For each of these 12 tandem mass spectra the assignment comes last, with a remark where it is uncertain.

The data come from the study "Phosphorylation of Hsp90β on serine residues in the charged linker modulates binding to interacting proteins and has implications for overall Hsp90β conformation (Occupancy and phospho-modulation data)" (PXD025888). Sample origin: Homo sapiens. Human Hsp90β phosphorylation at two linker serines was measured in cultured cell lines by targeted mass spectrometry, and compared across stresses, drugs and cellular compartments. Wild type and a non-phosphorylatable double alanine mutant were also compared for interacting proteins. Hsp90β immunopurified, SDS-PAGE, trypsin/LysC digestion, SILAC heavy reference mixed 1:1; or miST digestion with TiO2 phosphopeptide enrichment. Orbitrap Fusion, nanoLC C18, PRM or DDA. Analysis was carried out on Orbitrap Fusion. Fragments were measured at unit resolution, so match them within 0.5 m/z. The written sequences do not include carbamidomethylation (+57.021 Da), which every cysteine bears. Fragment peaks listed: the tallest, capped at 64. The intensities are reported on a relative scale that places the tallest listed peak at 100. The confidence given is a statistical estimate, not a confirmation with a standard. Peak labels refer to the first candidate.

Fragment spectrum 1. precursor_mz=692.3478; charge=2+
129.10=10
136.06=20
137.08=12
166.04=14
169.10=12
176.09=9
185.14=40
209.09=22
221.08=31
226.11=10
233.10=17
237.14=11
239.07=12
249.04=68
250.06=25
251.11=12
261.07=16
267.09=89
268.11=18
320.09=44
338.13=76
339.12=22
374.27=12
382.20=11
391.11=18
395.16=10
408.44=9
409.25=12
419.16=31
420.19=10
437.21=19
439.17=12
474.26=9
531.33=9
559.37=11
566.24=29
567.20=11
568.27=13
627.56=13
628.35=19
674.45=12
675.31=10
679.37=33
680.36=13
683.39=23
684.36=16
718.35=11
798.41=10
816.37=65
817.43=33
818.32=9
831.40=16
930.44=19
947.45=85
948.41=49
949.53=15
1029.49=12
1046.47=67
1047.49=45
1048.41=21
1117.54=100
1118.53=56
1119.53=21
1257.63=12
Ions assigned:
185.14: y1 +R[Label:13C(6)15N(4)]
419.16: y3 +YA
566.24: y4 +F
679.37: y5 +L
816.37: y6 +H
947.45: y7 +M
1046.47: y8 +V
1117.54: y9 +A
559.37: y9^2
267.09: b2 +EH
338.13: b3 +A
437.21: b4 +V
568.27: b5 +M
798.41: y6-H2O
930.44: y7-NH3
1029.49: y8-NH3
249.04: b2-H2O
320.09: b3-H2O
239.07: a2 or y2-NH3
474.26: y7^2 or b8-H2O^2
683.39: p-H2O^2
136.06: Imm-Y
420.19: y3+i
567.20: y4+i
680.36: y5+i
817.43: y6+i
948.41: y7+i
1047.49: y8+i
1118.53: y9+i
Call: EHAVMHLFYAR[Label:13C(6)15N(4)] - 99%

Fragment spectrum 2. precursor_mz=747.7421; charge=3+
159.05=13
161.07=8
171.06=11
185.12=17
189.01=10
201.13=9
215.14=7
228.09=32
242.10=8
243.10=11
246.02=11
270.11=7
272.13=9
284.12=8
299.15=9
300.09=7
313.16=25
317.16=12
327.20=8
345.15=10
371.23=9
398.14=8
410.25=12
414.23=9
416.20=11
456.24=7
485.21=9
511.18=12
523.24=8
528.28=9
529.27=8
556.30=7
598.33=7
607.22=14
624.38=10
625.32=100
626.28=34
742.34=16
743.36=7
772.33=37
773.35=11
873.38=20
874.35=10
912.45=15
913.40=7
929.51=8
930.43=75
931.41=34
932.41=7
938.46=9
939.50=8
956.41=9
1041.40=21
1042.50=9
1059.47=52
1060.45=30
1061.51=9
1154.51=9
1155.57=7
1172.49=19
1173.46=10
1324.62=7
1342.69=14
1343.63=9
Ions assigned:
185.12: y1 +R[Label:13C(6)15N(4)]
313.16: y3 +GA
414.23: y4 +T
528.28: y5 +N
625.32: y6 +P
772.33: y7 +F
873.38: y8 +T
930.43: y9 +G
1059.47: y10 +E
1172.49: y11 +L
1342.69: y13 +GL
189.01: b2 +ST
246.02: b3 +G
345.15: b4 +V
416.20: b5 +A
529.27: b6 +L
956.41: b11
607.22: y6-H2O
912.45: y9-H2O
1041.40: y10-H2O
1154.51: y11-H2O
1324.62: y13-H2O
171.06: b2-H2O
228.09: b3-H2O
327.20: b4-H2O
398.14: b5-H2O
598.33: b7-H2O
938.46: b11-H2O
161.07: a2
317.16: a4
511.18: y5-NH3 or b6-H2O
626.28: y6+i
773.35: y7+i
874.35: y8+i
931.41: y9+i
1042.50: y10-H2O+i
1060.45: y10+i
1173.46: y11+i
1343.63: y13+i
Call: STGVALSIAVGLLEGTFPNTGAR[Label:13C(6)15N(4)] - 98%

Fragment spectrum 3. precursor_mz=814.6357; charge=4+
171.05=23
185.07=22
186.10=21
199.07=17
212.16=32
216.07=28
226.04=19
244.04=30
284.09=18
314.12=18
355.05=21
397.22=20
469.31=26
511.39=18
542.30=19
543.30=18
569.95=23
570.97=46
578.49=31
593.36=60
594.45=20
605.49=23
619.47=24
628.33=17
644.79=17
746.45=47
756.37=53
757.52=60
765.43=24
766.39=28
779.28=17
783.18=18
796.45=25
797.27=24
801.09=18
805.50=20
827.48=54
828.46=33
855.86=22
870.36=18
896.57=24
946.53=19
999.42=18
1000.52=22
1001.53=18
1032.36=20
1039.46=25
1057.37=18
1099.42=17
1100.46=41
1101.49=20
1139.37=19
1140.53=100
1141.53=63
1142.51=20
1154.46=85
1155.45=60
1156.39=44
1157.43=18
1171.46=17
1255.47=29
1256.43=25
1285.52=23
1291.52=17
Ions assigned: no assignments
Call: not identified

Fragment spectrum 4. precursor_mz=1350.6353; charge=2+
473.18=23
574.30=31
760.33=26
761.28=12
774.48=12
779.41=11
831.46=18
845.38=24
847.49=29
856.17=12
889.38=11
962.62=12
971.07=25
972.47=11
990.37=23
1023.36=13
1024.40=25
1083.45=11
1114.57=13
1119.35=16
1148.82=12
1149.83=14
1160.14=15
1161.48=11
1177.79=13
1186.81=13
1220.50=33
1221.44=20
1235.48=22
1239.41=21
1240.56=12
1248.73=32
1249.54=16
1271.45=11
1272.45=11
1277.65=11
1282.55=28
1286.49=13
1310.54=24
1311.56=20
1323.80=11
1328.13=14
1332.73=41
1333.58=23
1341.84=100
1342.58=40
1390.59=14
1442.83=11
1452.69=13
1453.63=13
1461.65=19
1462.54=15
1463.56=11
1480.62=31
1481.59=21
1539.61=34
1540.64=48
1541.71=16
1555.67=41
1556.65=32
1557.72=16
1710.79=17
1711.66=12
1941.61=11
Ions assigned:
473.18: y5
574.30: y6 +T
760.33: y7 +W
889.38: y8 +E
990.37: y9 +T
1119.35: y10 +E
1220.50: y11 +T
1333.58: y12 +I
1390.59: y13 +G
1461.65: y14 +A
1024.40: b8
1239.41: b10 +SQ
1310.54: b11 +A
1480.62: b13 +GI
1710.79: b15 +TE
971.07: b17^2 +TE
1114.57: b19^2 +WT
972.47: y9-H2O
1083.45: a9
1282.55: a11
1452.69: a13
1341.84: p-H2O^2
1342.58: p-NH3^2
761.28: y7+i
1240.56: b10+i
1311.56: b11+i
1462.54: y14+i
1481.59: b13+i
1711.66: b15+i
Call: R[Label:13C(6)15N(4)]VEHNQSYSQAGITETEWTSGSSK[Label:13C(6)15N(2)] - 99%

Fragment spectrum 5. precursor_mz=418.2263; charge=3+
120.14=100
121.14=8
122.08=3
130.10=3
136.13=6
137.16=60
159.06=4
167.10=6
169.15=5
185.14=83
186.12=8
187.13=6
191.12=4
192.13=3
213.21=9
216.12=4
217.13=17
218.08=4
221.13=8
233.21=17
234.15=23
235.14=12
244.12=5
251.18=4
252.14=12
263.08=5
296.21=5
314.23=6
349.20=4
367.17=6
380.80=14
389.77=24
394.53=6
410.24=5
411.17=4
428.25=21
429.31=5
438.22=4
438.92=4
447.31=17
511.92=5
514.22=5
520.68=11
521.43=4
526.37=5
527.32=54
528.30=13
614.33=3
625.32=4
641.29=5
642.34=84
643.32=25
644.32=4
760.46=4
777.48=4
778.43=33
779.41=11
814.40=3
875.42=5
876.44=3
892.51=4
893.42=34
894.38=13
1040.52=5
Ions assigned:
185.14: y1 +R[Label:13C(6)15N(4)]
314.23: y2 +E
428.25: y3 +N
527.32: y4 +V
642.34: y5 +D
778.43: y6 +K[Label:13C(6)15N(2)]
389.77: y6^2
893.42: y7 +D
1040.52: y8 +F
520.68: y8^2
213.21: b2 +VL
167.10: y1-H2O
296.21: y2-H2O
410.24: y3-H2O
625.32: y5-NH3
760.46: y6-H2O
380.80: y6-H2O^2
875.42: y7-H2O
447.31: y7^2 or a4
120.14: Imm-F
429.31: y3+i
528.30: y4+i
643.32: y5+i
779.41: y6+i
894.38: y7+i
Call: VLFDK[Label:13C(6)15N(2)]DVNER[Label:13C(6)15N(4)] - 99%

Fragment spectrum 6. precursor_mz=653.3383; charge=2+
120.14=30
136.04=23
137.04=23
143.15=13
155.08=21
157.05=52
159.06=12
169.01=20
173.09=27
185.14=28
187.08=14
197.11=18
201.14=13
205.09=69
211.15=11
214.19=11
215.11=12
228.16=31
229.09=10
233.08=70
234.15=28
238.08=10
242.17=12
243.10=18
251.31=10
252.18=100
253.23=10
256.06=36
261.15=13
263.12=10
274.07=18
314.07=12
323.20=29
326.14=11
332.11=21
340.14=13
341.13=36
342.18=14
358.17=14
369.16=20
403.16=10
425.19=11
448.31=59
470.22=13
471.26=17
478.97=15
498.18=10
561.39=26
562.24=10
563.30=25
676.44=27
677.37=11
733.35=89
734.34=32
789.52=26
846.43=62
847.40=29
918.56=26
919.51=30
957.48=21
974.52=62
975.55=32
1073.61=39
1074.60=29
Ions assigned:
185.14: y1 +R[Label:13C(6)15N(4)]
403.16: y3 +AF
563.30: y4 +C
676.44: y5 +I
733.35: y6 +G
846.43: y7 +L
974.52: y8 +Q
1073.61: y9 +V
233.08: b2 +TM
215.11: b2-H2O
314.07: b3-H2O
205.09: a2
332.11: y2 or b3
957.48: b9-NH3 or y8-NH3
120.14: Imm-F
677.37: y5+i
734.34: y6+i
847.40: y7+i
975.55: y8+i
1074.60: y9+i
Call: TMVQLGICAFR[Label:13C(6)15N(4)] - 99%

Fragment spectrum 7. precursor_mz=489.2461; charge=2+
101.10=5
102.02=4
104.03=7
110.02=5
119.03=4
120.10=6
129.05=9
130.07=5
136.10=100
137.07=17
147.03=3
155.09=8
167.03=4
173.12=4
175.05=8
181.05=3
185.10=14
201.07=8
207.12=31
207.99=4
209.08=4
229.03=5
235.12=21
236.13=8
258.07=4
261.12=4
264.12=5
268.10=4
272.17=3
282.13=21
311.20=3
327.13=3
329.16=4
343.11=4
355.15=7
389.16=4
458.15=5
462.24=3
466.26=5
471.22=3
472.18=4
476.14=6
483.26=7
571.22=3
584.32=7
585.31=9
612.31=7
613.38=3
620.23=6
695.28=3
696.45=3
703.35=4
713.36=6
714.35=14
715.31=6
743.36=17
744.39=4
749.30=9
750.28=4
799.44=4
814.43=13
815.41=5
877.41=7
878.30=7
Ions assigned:
155.09: y1 +K[Label:13C(6)15N(2)]
268.10: y2 +I
355.15: y3 +S
483.26: y4 +Q
612.31: y5 +E
743.36: y6 +M
814.43: y7 +A
235.12: b2 +YA
466.26: y4-NH3
207.12: a2
104.03: Imm-M
613.38: y5+i
744.39: y6+i
815.41: y7+i
Call: YAMEQSIK[Label:13C(6)15N(2)] - 99%

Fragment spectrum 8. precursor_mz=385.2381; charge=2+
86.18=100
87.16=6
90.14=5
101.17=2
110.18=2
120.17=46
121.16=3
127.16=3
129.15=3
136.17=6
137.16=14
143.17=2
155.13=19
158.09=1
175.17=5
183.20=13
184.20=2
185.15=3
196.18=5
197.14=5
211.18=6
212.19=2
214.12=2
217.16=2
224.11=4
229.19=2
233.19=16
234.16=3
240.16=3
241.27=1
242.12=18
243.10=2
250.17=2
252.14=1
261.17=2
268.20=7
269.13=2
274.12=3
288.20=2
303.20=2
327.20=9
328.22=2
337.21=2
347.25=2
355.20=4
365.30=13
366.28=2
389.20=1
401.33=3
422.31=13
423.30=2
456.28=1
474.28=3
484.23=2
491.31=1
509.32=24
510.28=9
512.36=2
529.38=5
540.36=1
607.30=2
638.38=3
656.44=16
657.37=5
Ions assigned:
155.13: y1 +K[Label:13C(6)15N(2)]
268.20: y2 +L
365.30: y3 +P
422.31: y4 +G
509.32: y5 +S
656.44: y6 +F
261.17: b2 +IF
137.16: y1-H2O
638.38: y6-H2O
233.19: a2
474.28: a5
120.17: Imm-F
366.28: y3+i
423.30: y4+i
510.28: y5+i
657.37: y6+i
Call: IFSGPLK[Label:13C(6)15N(2)] - 99%

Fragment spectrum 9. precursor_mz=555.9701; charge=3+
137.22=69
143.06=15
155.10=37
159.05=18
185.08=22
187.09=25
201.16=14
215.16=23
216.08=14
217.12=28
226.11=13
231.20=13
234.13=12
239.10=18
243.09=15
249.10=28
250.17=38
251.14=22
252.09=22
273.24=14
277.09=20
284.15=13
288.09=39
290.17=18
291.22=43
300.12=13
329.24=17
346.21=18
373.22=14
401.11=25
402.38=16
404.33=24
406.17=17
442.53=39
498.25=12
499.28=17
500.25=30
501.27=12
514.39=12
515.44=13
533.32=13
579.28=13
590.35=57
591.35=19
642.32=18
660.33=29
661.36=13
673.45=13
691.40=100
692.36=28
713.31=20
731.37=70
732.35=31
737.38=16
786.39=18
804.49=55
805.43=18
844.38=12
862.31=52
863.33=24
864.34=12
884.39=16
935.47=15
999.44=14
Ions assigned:
155.10: y1 +K[Label:13C(6)15N(2)]
291.22: y2 +K[Label:13C(6)15N(2)]
404.33: y3 +L
533.32: y4 +E
590.35: y5 +G
691.40: y6 +T
346.21: y6^2
804.49: y7 +L
935.47: y8 +M
252.09: b2 +K[Label:13C(6)15N(2)]D
660.33: b6
731.37: b7 +A
862.31: b8 +M
273.24: y2-H2O
234.13: b2-H2O
498.25: b4-H2O
642.32: b6-H2O
713.31: b7-H2O
844.38: b8-H2O
591.35: y5+i
661.36: b6+i
692.36: y6+i
732.35: b7+i
805.43: y7+i
863.33: b8+i
Call: K[Label:13C(6)15N(2)]DYTSGAMLTGELK[Label:13C(6)15N(2)]K[Label:13C(6)15N(2)] - 99%

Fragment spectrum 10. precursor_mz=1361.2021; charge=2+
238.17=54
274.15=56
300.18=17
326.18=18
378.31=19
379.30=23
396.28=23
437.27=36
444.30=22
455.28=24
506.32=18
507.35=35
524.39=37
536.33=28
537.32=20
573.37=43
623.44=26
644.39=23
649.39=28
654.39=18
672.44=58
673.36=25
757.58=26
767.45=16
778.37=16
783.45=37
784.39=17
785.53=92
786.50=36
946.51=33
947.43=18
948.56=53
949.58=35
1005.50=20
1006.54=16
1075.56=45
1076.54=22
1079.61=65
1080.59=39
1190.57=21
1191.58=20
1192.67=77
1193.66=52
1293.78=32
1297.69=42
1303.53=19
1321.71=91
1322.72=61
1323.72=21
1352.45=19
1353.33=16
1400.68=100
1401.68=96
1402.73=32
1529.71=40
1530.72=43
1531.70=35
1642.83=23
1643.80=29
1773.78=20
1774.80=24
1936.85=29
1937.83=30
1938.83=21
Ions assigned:
396.28: y3 +QLK[Label:13C(6)15N(2)]
524.39: y4 +Q
623.44: y5 +V
783.45: y6 +C
946.51: y7 +Y
1075.56: y8 +E
1190.57: y9 +D
1303.53: y10 +I
1400.68: y11 +P
1529.71: y12 +E
1642.83: y13 +I
1773.78: y14 +M
1936.85: y15 +Y
274.15: b2 +K[Label:13C(6)15N(2)]H
444.30: b4 +GL
573.37: b5 +E
672.44: b6 +V
785.53: b7 +I
948.56: b8 +Y
1079.61: b9 +M
1192.67: b10 +I
1321.71: b11 +E
378.31: y3-H2O
379.30: y3-NH3
506.32: y4-H2O
507.35: y4-NH3
654.39: b6-H2O
767.45: b7-H2O
644.39: a6
757.58: a7 or b13-H2O^2
1352.45: p-H2O^2
673.36: b6+i
784.39: y6+i
786.50: b7+i
947.43: y7+i
949.58: b8+i
1076.54: y8+i
1080.59: b9+i
1191.58: y9+i
1193.66: b10+i
1322.72: b11+i
1401.68: y11+i
1530.72: y12+i
1643.80: y13+i
1774.80: y14+i
1937.83: y15+i
Call: K[Label:13C(6)15N(2)]HGLEVIYMIEPIDEYCVQQLK[Label:13C(6)15N(2)] - 99%

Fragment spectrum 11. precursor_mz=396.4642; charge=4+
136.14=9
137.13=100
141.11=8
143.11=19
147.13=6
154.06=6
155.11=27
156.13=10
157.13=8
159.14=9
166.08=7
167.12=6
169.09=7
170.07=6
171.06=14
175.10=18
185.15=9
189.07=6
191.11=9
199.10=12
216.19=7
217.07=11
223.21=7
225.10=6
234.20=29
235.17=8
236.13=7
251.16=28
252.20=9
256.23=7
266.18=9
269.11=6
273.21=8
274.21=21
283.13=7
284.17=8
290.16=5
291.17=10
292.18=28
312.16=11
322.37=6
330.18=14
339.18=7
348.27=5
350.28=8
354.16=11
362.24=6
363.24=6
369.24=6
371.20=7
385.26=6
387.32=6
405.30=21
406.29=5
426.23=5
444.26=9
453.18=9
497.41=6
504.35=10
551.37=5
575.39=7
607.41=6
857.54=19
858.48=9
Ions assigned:
155.11: y1 +K[Label:13C(6)15N(2)]
292.18: y2 +H
405.30: y3 +L
504.35: y4 +V
575.39: y5 +A
857.54: y8 +PAN
497.41: y9^2 +K[Label:13C(6)15N(2)]
217.07: b2 +ES
348.27: b3 +M
137.13: y1-H2O
274.21: y2-H2O
199.10: b2-H2O
330.18: b3-H2O
189.07: a2
406.29: y3+i
858.48: y8+i
Call: ESMAGNK[Label:13C(6)15N(2)]PANAVLHK[Label:13C(6)15N(2)] - 99%

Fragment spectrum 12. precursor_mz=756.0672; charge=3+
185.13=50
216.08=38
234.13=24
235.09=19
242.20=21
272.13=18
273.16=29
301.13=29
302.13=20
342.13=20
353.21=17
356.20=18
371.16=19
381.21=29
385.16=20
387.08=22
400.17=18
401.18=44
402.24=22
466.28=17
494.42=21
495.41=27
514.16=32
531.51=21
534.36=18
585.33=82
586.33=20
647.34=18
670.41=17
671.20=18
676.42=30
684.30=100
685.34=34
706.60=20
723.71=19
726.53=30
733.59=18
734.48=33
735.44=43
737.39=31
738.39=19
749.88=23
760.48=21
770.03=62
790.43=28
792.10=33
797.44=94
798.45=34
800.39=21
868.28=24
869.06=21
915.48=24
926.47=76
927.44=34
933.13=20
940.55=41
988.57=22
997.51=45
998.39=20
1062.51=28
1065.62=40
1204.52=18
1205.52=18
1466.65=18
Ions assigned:
185.13: y1 +R[Label:13C(6)15N(4)]
385.16: y3 +AE
514.16: y4 +E
585.33: y5 +A
684.30: y6 +V
797.44: y7 +I
926.47: y8 +E
1062.51: y9 +K[Label:13C(6)15N(2)]
676.42: y12^2 +SSD
1466.65: y13 +D
790.43: y14^2 +I
933.13: y17^2 +EGV
997.51: y18^2 +E
1065.62: y19^2 +K[Label:13C(6)15N(2)]
273.16: b2 +K[Label:13C(6)15N(2)]K[Label:13C(6)15N(2)]
800.39: b7
401.18: b7^2
915.48: b8 +D
1204.52: b11 +SSD
671.20: b12^2 +K[Label:13C(6)15N(2)]
735.44: b13^2 +E
792.10: b14^2 +I
988.57: y18-H2O^2
726.53: b13-H2O^2
586.33: y5+i
685.34: y6+i
798.45: y7+i
927.44: y8+i
Call: K[Label:13C(6)15N(2)]K[Label:13C(6)15N(2)]EEGVIDSSDK[Label:13C(6)15N(2)]EIVAEAER[Label:13C(6)15N(4)] - 99%